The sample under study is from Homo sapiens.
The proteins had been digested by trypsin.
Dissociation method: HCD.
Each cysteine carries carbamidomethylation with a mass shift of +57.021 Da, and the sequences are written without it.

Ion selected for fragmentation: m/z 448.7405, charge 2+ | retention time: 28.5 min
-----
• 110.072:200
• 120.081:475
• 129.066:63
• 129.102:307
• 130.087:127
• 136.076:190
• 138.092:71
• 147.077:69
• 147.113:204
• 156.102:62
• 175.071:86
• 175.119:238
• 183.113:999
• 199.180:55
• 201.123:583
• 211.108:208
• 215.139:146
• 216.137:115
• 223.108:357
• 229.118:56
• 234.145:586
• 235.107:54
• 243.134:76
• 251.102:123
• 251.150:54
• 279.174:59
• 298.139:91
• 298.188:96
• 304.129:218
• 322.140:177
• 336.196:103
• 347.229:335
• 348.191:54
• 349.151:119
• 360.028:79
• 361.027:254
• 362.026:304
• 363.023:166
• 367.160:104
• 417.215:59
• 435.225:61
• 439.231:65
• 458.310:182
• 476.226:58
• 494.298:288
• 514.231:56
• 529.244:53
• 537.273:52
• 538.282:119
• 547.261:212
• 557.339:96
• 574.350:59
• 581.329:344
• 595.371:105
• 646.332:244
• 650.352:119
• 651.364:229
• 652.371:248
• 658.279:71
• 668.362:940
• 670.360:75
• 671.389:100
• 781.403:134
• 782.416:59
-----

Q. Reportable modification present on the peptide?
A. Modifications to report: none.

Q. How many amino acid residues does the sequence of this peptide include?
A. The peptide is 8 residues long.

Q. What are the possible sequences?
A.
1. EVSSFLSK (confidence 99%)

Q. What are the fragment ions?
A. 668.362 is y6, 234.145 is y2, 201.123 is a2, 120.081 is F immonium, 581.329 is y5, 347.229 is y3, 129.102 is y1-H2O, 494.298 is y4, 304.129 is int SSF-H2O, 211.108 is b2-H2O, 147.113 is y1, 322.140 is int SSF, 130.087 is y1-NH3, 650.352 is y6-H2O, 216.137 is y2-H2O, 298.139 is b3-H2O, 435.225 is int SSFL, 229.118 is b2, 348.191 is int SFL

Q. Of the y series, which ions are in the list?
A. y1, y2, y3, y4, y5 and y6.

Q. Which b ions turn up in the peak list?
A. b2.

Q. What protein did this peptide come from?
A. DNA polymerase epsilon catalytic subunit A (POLE, Q07864), residues 115 to 122.